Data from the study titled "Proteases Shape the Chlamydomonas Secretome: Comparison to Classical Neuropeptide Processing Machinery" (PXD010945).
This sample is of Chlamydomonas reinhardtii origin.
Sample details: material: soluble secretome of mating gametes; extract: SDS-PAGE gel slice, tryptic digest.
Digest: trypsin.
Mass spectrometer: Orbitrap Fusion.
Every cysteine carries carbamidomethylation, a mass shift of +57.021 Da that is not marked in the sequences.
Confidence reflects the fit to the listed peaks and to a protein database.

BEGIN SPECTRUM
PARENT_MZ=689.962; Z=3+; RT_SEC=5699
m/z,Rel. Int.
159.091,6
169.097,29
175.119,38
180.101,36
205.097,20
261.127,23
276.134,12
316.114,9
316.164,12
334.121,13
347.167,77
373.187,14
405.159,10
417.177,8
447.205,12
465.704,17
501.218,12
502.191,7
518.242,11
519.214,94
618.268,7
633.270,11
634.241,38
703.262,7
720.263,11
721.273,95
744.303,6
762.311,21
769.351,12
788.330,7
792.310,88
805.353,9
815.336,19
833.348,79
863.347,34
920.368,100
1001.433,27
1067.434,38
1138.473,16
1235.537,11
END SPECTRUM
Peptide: IM(+15.99)WADEAPAFGAASDGDGDR (0.99)
Modifications: oxidation on M2
Chemical formula: C87H126N24O33S
Theoretical neutral mass: 2066.8640 Da
From protein: phosphoglucomutase (alpha-D-glucose-1,6-bisphosphate-dependent) (CHLRE_06g278210v5, A8J8Z1)
Position in protein: 309-328
Precursor neutral mass: 2066.864 Da
Residues whose order the peaks leave open: I1-M2, G16-D17, G18-D19
Peak assignments:
920.368 → y10
721.273 → y7
519.214 → y5
792.310 → y8
833.348 → b7
347.167 → y3
175.119 → y1
1067.434 → y11
634.241 → y6
863.347 → y9
169.097 → int AP
1001.433 → b9
261.127 → b2
762.311 → b6
205.097 → int FG
815.336 → b7-H2O
1138.473 → y12
373.187 → int PAFG
334.121 → int M(+15.99)W
316.164 → int PAF
447.205 → b3
769.351 → b7-CH4SO
276.134 → int AFG
633.270 → b5
1235.537 → y13
518.242 → b4
405.159 → int M(+15.99)WA
805.353 → a7
316.114 → int ADE
502.191 → y5-NH3
618.268 → y13²⁺
703.262 → y7-H2O
744.303 → b6-H2O
159.091 → imm(W)